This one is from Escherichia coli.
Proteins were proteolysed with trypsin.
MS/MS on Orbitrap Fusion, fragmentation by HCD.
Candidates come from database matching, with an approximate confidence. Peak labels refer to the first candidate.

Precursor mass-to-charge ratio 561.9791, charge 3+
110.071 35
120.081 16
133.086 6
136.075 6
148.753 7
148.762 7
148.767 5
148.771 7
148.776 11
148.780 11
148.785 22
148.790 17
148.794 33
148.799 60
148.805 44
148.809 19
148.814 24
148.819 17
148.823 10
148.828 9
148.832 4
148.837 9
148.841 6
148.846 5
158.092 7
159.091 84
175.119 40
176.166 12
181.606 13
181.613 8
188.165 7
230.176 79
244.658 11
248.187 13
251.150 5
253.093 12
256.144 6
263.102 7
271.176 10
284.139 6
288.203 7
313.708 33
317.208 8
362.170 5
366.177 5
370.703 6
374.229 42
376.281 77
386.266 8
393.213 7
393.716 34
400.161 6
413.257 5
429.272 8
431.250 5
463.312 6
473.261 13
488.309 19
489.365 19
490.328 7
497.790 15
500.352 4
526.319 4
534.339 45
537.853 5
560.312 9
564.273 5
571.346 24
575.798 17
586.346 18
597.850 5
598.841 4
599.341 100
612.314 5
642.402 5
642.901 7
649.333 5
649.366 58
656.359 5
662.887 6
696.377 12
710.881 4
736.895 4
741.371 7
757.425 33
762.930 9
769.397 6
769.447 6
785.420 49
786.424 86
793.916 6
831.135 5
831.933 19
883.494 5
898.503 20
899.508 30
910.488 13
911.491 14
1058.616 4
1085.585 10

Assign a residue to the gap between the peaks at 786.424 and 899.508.
Gap 113.084: leucine or isoleucine (L/I), residue mass 113.084.

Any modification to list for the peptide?
Yes, the peptide bears a TMT 6/10/11-plex tag on the N-terminus.

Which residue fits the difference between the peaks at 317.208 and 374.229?
Delta = 57.021; match: glycine (G) (residue mass 57.021).

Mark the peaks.
b4 599.341; y6 786.424; W immonium 159.091; y5 649.366; b5 785.420; y4 534.339; b2 374.229; y1 175.119; H immonium 110.071; y6++ 393.716; y7 899.508; b6 898.503; b8++ 575.798; F immonium 120.081; int HD 253.093; y2-NH3 271.176; y8 1085.585; b1 317.208; y1-NH3 158.092; y2 288.203; int DF 263.102; int HDF 400.161; y6-NH3 769.397; int LHD 366.177; int LH 251.150; int DFV 362.170; b9++ 649.333

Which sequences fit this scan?
[+229.1629]-SGPQWLHDFVLR
Posterior probability: 99%

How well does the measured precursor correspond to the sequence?
Since the calculated m/z is 561.9771, the error works out to +3.5 ppm.

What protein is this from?
UDP-N-acetylmuramate--L-alanyl-gamma-D-glutamyl-meso-2,6-diaminoheptandioate ligase (mpl, P37773), residues 90 to 101.